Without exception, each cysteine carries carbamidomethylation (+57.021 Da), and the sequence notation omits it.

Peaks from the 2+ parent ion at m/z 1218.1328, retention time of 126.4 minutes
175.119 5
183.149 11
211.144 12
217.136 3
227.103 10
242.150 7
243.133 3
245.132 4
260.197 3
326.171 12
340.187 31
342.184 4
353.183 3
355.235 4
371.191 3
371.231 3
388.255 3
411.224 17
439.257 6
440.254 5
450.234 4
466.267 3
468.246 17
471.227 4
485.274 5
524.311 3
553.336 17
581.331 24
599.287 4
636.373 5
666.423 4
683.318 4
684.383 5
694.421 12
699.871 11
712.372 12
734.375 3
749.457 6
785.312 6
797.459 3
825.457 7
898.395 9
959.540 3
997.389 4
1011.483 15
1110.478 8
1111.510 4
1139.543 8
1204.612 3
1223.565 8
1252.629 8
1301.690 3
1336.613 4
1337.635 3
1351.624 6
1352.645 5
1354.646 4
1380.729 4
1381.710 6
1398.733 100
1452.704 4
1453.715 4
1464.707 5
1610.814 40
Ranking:
* LMPLEAGIPDPPNMSEELIQLK	0.90
PTMs: none
Monoisotopic mass: 2434.2488 Da
Share of listed intensity explained: 59%
Cleavages seen: 10 of 21
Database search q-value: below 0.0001
Protein match: B-TFIID TATA-box binding protein associated factor 1 (Btaf1, E9QAE3)
Species: Mus musculus
Precursor neutral mass: 2434.251 Da
Fragment annotation:
175.119 5 ?
183.149 11 ?
211.144 12 ?
217.136 3 a2
227.103 10 ?
242.150 7 AGI internal
243.133 3 ?
245.132 4 b2
260.197 3 y2
326.171 12 IPD internal
340.187 31 PLE internal
342.184 4 b3
353.183 3 ?
355.235 4 LIQ internal
371.191 3 LEAG internal
371.231 3 y3-NH3
388.255 3 y3
411.224 17 PLEA internal
439.257 6 ?
440.254 5 ?
450.234 4 ?
466.267 3 ?
468.246 17 PLEAG internal
471.227 4 MPLE internal
485.274 5 ?
524.311 3 ?
553.336 17 ?
581.331 24 PLEAGI internal
599.287 4 ?
636.373 5 ?
666.423 4 ?
683.318 4 ?
684.383 5 ?
694.421 12 ?
699.871 11 y12++
712.372 12 b7
734.375 3 ?
749.457 6 ?
785.312 6 ?
797.459 3 a8
825.457 7 b8
898.395 9 ?
959.540 3 y8
997.389 4 ?
1011.483 15 ?
1110.478 8 ?
1111.510 4 ?
1139.543 8 ?
1204.612 3 y10
1223.565 8 ?
1252.629 8 ?
1301.690 3 y11
1336.613 4 ?
1337.635 3 ?
1351.624 6 ?
1352.645 5 ?
1354.646 4 ?
1380.729 4 y12-H2O
1381.710 6 y12-NH3
1398.733 100 y12
1452.704 4 ?
1453.715 4 ?
1464.707 5 ?
1610.814 40 y14

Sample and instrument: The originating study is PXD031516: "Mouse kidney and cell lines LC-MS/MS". The sample was prepared from Mus musculus. Experimental condition: genotype: wild type. The peptides result from digestion with trypsin. The method of fragmentation was HCD.